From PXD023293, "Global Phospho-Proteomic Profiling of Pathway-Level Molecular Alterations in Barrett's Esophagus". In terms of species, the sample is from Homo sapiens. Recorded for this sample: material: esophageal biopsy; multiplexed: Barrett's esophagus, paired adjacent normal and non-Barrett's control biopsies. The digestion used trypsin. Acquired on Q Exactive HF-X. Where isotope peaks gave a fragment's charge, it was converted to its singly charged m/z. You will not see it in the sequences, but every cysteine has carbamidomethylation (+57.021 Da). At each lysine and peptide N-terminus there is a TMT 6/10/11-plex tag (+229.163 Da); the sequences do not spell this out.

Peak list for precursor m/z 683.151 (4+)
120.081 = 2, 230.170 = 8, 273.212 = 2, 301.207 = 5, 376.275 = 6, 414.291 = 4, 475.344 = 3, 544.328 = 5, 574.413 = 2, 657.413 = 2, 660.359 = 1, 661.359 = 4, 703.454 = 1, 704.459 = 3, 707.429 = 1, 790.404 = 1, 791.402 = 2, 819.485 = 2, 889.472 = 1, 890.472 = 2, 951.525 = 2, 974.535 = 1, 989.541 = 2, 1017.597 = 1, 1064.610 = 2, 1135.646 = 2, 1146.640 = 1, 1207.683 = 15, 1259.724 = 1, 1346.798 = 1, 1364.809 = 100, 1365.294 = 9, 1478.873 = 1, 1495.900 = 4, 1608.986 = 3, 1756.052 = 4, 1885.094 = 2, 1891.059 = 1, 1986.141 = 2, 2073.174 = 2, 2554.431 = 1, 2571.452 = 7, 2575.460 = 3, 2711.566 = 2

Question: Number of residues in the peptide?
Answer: The peptide has 18 residues.

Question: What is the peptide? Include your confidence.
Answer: SLNLSTEFISSTKRPYAK
Certainty: 99%

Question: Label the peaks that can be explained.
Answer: Imm-F at 120.08; whole tag at 230.17; y1 at 376.28; b3 at 544.33; b4 at 657.41; y4 at 707.43; b7 at 974.54; precursor(2+) at 1365.29; y9-17 at 1478.87; y9 at 1495.90; y10 at 1608.99; y11 at 1756.05; y12 at 1885.09; y13 at 1986.14; y14 at 2073.17

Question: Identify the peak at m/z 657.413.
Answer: m/z 657.413 is assigned as b4, that is, the first 4 residues (SLNL), charge 1+.